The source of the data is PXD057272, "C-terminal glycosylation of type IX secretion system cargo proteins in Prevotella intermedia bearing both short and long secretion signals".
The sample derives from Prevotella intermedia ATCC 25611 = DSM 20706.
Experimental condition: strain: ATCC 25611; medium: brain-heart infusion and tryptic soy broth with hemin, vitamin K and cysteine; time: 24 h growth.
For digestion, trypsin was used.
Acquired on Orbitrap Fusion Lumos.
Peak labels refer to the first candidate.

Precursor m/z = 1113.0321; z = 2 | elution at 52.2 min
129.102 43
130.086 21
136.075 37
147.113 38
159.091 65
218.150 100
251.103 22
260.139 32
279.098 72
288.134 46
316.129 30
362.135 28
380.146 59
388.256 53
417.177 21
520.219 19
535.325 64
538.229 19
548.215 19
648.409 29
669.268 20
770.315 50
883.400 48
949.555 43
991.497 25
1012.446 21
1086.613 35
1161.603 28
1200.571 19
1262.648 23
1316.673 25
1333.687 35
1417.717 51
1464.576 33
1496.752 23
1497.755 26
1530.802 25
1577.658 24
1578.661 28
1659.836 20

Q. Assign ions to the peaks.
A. 129.102 (y1-H2O), 130.086 (y1-NH3), 136.075 (imm Y), 147.113 (y1), 159.091 (imm W), 218.150 (y2), 251.103 (a2), 260.139 (int. TW-CO), 279.098 (b2), 288.134 (int. TW), 316.129 (int. WE), 362.135 (b3-H2O), 380.146 (b3), 388.256 (y4), 417.177 (int. TWE), 535.325 (y5), 548.215 (b4-H2O), 648.409 (y6), 949.555 (y9), 1086.613 (y10), 1316.673 (y12), 1417.717 (y13), 1464.576 (b12), 1530.802 (y14), 1577.658 (b13), 1578.661 (b13+i), 1659.836 (y15)

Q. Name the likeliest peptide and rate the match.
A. {"YDTWELTDDHGMLIFGIAK": "99%"}
Probably co-isolated: SM(+15.99)SENYYATGLSAGIQSSWR, charge 2, m/z 1112.51; its peaks: 991.497 (y9), 1161.603 (y11), 1262.648 (y12), 1333.687 (y13), 1496.752 (y14)